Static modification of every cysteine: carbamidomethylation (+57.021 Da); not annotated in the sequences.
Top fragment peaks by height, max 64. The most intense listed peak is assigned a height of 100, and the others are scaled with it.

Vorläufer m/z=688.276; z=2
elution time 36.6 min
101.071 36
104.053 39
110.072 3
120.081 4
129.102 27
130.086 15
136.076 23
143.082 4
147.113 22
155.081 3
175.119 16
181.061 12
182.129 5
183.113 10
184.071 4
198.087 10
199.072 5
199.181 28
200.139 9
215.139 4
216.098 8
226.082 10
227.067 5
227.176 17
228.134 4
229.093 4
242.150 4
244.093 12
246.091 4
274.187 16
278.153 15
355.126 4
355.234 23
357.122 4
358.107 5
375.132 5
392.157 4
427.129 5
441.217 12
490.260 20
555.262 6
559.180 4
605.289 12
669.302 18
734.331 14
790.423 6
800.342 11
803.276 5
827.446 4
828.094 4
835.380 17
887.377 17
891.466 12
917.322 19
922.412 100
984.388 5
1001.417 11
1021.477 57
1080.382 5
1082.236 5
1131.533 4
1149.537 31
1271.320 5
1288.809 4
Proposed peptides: {"QDMNSMNNYMK": 0.99}
Molecular formula: C54H86N16O20S3; Calculated mass: 1374.5366 Da; Measured neutral mass: 1374.537 Da
What each peak is:
- y1, 147.113
- y2, 278.153
- y3, 441.217
- y4, 555.262
- y5, 669.302
- y6, 800.342
- y7, 887.377
- y8, 1001.417
- b2, 244.093
- b3, 375.132
- y1-18, 129.102
- y1-17, 130.086
- y8-17, 984.388
- b2-18, 226.082
- b2-17, 227.067
- b3-18, 357.122
- b3-17, 358.107
- b5-17, 559.180
- b7-18, 803.276
- b8-18, 917.322
- b9-18, 1080.382
- a1, 101.071
- a2, 216.098
- NNY internal, 392.157
- imm(M), 104.053
- imm(Y), 136.076

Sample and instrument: This sample is of Schistosoma mansoni origin. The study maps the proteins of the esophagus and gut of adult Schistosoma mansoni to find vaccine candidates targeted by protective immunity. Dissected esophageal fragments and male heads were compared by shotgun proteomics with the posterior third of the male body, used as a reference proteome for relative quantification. Conditions of this sample: material: esophageal fragment; time: adult, 45 days after mouse infection. Digestion was done with trypsin.